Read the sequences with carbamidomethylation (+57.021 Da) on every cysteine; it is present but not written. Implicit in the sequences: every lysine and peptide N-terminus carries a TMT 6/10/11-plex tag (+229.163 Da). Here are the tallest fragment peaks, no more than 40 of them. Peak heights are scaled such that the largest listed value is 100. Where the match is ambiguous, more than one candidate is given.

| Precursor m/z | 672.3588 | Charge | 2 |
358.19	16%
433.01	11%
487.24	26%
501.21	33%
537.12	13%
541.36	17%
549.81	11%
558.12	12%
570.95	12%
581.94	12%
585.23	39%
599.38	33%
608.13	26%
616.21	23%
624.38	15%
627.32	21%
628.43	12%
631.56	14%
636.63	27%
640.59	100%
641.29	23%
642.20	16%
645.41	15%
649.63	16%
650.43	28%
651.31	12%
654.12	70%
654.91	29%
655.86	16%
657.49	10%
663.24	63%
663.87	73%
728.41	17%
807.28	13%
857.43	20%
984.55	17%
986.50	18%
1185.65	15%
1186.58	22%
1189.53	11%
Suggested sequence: QEETQRPVQ
Confidence: 0.99
Could also be: -
Chemical formula: C53[13C]4H95N16[15N]O20 | Bonds covered: 6 of 8 | Protein: EH domain-containing protein 3 (Ehd3, Q8R491) | Position in protein: 399-407 | Taxon: Rattus norvegicus | Measured neutral mass: 1342.703 Da | Cleavage: one end was not made by the enzyme
Peak annotations: 358.19 b1 | 487.24 b2 | 501.21 b6++ | 549.81 b7++ | 599.38 b8++ or b3-NH3 | 616.21 b3 | 627.32 y5 | 663.24 p-H2O++ | 728.41 y6 | 857.43 y7 | 984.55 b6-NH3 | 986.50 y8

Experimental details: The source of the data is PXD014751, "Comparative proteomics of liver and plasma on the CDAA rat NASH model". Biological source: Rattus norvegicus. The sample: strain: Han Wistar (RjHan:WI); time: 12 weeks on diet; diet: CDAA and CSAA animals mixed in one TMT plex. Proteins were proteolysed with trypsin. Acquired on Orbitrap Fusion Lumos with CID. Low-resolution MS/MS; allow 0.5 m/z on fragment masses.